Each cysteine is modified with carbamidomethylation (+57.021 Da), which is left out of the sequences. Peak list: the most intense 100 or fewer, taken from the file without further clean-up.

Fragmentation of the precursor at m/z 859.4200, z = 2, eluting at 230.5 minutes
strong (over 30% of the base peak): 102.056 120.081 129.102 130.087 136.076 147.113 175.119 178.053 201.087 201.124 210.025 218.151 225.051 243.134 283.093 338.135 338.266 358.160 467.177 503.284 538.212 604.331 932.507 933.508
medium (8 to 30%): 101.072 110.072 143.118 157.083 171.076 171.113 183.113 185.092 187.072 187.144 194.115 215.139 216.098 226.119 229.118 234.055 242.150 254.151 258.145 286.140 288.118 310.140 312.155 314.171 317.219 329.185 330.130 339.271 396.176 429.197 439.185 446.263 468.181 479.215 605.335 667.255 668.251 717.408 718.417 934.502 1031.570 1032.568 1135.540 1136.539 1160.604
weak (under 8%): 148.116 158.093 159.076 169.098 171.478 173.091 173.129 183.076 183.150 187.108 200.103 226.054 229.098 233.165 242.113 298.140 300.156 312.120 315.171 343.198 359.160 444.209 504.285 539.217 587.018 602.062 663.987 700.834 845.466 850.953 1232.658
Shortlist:
1) Q[Deamidated]DLEAEVSQLTGEVAK, probability 85%
Mods: deamidation on Q1 | Molecular formula: C72H120N18O30 | Monoisotopic mass: 1716.8418 Da | Matched intensity: 38% | Neutral mass: 1716.825 Da
What each peak is:
mz,ion
147.113,y(1)
218.151,y(2)
317.219,y(3)
446.263,y(4)
503.284,y(5)
604.331,y(6)
717.408,y(7)
845.466,y(8)
932.507,y(9)
1031.570,y(10)
1160.604,y(11)
358.160,b(3)
129.102,y(1)-H2O
130.087,y(1)-NH3
201.124,y(2)-NH3
102.056,a(1)
286.140,internal GEV
288.118,internal TGE
300.156,internal AEV
312.120,internal EAE-H2O
314.171,internal LEA
329.185,internal SQL
330.130,internal EAE
343.198,internal QLT
429.197,internal DLEA
444.209,internal EVSQ
101.072,immonium Q
148.116,y(1) M+1
504.285,y(5) M+1
605.335,y(6) M+1
718.417,y(7) M+1
933.508,y(9) M+1
1032.568,y(10) M+1

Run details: Species sampled: Homo sapiens. The study maps proteome changes in primary human peripheral blood mononuclear cells after inflammatory stimulation and after additional treatment with the anti-inflammatory drug dexamethasone. This dataset holds only the cytoplasmic protein fractions of stimulated, dexamethasone-treated cells from three donors, each measured in several runs. The protease used was trypsin. Fragmentation used: HCD.